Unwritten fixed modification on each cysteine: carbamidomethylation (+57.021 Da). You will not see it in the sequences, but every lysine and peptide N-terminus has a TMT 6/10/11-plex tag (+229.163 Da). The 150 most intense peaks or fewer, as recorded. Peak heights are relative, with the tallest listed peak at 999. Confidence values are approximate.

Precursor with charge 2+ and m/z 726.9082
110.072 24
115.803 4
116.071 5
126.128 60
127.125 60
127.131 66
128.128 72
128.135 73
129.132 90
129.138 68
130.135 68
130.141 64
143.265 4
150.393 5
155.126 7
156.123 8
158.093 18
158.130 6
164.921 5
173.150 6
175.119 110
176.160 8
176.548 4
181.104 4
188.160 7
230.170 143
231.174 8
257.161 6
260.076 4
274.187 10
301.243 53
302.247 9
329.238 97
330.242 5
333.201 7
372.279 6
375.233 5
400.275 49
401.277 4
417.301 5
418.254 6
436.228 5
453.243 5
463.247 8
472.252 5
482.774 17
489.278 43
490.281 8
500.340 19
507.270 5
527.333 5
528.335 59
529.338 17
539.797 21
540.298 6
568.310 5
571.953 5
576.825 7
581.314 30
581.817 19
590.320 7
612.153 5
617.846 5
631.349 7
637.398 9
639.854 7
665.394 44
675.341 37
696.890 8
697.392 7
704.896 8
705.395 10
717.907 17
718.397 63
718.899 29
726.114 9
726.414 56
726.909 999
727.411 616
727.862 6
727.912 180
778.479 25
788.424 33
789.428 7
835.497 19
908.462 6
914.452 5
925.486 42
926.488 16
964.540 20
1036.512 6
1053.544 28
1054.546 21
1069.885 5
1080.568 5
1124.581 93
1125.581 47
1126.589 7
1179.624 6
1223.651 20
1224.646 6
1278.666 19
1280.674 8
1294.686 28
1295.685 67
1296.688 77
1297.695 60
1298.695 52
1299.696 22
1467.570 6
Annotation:
110.072,Imm-H
126.128,reporter
127.125,reporter
127.131,reporter
128.128,reporter
128.135,reporter
129.132,reporter
129.138,reporter
130.135,reporter
130.141,reporter
158.093,y1-17
175.119,y1
230.170,tag ion
231.174,tag ion isotope
257.161,y2-17
274.187,y2
301.243,a1
302.247,a1 isotope
329.238,b1
330.242,b1 isotope
372.279,a2
375.233,y3
400.275,b2
401.277,b2 isotope
418.254,b6^2
436.228,internal QHLG
463.247,y8^2
472.252,y4-17
482.774,b7^2
489.278,y4
490.281,y4 isotope
500.340,a3
528.335,b3
529.338,b3 isotope
539.797,b8^2
540.298,b8^2 isotope
581.314,b9-18^2
581.817,b9-18^2 isotope
590.320,b9^2
637.398,a4
639.854,b10^2
665.394,b4
675.341,y6
717.907,precursor-18^2
718.397,precursor-17^2
718.899,precursor-17^2 isotope
726.909,precursor^2
727.411,precursor^2 isotope
727.912,precursor^2 2nd isotope
778.479,b5
788.424,y7
789.428,y7 isotope
835.497,b6
908.462,y8-17
925.486,y8
926.488,y8 isotope
964.540,b7
1036.512,y9-17
1053.544,y9
1054.546,y9 isotope
1124.581,y10
1125.581,y10 isotope
1126.589,y10 2nd isotope
1179.624,b9
ID: VAQHLGENTVR
Estimated confidence: 99%
Mods: only the fixed ones
Molecular formula: C59[13C]4H106N19[15N]O19
Theoretical neutral mass: 1451.8048 Da
Bond coverage: 10 of 10
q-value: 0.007
Specificity: one end was not made by the enzyme

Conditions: Organism: Eriocheir sinensis. Sample details: material: androgenic gland. Proteins were digested with trypsin. Mass spectrometer: Q Exactive HF. Fragmentation method: HCD.